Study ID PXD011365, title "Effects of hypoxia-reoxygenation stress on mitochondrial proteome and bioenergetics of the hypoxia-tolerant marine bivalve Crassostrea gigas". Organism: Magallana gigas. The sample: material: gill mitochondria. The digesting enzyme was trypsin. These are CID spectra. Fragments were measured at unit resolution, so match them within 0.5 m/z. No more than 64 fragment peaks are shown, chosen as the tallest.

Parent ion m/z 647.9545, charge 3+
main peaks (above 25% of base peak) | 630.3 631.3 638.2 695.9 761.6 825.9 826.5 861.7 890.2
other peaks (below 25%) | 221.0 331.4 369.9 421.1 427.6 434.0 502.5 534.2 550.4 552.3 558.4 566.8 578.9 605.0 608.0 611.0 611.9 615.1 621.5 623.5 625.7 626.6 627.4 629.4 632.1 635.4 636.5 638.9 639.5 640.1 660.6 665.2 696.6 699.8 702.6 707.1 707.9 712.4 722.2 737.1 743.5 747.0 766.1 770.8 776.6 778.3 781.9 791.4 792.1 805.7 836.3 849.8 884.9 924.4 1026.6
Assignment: YGAEMAYGFVDYEDRR
ID confidence: 99%
Modified residues: none | Formula: C86H120N22O28S | Calculated monoisotopic mass: 1940.8363 Da | Error: +2.8 ppm | Cleavages seen: 9 of 15
Annotation: 331.4: y2, 550.4: y8²⁺, 578.9: y9²⁺, 660.6: y10²⁺, 695.9: y11²⁺, 761.6: y12²⁺, 825.9: y13²⁺, 861.7: y14²⁺, 890.2: y15²⁺, 221.0: b2, 421.1: b4, 552.3: b5, 836.3: y6-NH3, 534.2: b5-H2O